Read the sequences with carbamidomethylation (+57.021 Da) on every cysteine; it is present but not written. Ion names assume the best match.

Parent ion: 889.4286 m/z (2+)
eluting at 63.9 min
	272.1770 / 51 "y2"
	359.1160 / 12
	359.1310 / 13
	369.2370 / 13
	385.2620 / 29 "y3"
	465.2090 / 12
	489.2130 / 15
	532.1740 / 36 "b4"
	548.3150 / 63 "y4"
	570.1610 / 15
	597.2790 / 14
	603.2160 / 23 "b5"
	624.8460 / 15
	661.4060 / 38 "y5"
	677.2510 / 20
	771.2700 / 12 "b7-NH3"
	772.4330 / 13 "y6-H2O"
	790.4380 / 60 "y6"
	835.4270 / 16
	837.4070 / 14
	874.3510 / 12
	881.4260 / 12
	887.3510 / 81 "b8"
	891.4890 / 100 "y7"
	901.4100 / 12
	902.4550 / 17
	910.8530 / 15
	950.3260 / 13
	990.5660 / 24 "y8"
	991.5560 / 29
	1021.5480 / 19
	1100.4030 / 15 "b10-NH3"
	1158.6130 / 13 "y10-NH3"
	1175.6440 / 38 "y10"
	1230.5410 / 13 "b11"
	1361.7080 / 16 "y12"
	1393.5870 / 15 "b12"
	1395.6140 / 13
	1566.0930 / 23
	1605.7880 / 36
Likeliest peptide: (+42.01)-MENDAGQVTELYIPR, near certain
Modifications: acetylation on the N-terminus | Chemical formula: C76H120N20O27S | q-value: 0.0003 | Protein match: Small ribosomal subunit protein eS21z (RPS21B, Q9M337) | Protein's organism: Arabidopsis thaliana | Precursor neutral mass: 1776.843 Da | Stretches of unproven order: M1-N3, G6-Q7, P14-R15

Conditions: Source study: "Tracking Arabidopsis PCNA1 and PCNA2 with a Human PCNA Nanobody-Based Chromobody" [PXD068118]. The sample material stems from Arabidopsis thaliana. The study tests whether a human PCNA nanobody-based chromobody can track the two Arabidopsis PCNA isoforms, and whether AtPCNA1 and AtPCNA2 form a complex. Flower buds from plants expressing PCNA1-TagRFP and from wild-type Col-0 controls were cross-linked and immunoprecipitated with RFP-Trap beads, and the co-purified proteins were identified by mass spectrometry. Sample conditions: material: flower buds; genotype: pPCNA1-PCNA1-TagRFP expressing; treatment: pull-down with RFP-Trap; extract: formaldehyde cross-linked RFP-Trap immunoprecipitate. Digestion of the proteins employed trypsin. Data were collected on timsTOF Pro 2.